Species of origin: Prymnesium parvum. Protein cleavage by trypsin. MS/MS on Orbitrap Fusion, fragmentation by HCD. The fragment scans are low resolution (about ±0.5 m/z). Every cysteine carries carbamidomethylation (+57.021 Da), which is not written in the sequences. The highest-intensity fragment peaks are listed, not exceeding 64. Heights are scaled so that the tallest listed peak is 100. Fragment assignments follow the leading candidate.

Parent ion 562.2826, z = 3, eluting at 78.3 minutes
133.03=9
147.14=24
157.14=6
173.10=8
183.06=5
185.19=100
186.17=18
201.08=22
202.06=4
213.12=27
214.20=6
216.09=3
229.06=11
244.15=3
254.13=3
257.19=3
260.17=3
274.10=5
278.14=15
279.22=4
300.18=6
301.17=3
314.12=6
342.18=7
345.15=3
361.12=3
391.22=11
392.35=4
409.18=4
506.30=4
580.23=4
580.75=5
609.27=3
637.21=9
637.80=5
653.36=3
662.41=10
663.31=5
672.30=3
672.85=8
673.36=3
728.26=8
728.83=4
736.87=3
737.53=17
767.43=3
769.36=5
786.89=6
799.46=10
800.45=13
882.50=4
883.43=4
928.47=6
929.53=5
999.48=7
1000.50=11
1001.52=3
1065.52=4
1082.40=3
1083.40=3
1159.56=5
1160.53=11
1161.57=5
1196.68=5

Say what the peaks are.
y(1) 147.14 | y(2) 278.14 | y(3) 391.22 | y(4) 506.30 | y(6) 662.41 | y(7) 799.46 | y(8) 928.47 | y(9) 999.48 | y(10) 1159.56 | y(10)++ 580.23 | y(11)++ 637.21 | y(12)++ 672.30 | y(13)++ 736.87 | b(2) 213.12 | b(3) 342.18 | y(2)-H2O 260.17 | a(2) 185.19 | a(3) 314.12 | y(3) isotope 392.35

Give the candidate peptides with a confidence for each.
LVEALCAEHGVDLMK, probability 0.99

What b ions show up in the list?
b2 and b3.

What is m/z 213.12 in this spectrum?
m/z 213.12 is labelled b(2), which refers to the first 2 residues (LV), charge 1+.

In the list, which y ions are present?
y1, y2, y3, y4, y6, y7, y8, y9, y10, y11, y12 and y13.

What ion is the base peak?
Identity of m/z 185.19: a(2) - the first 2 residues (LV), charge 1+, minus CO.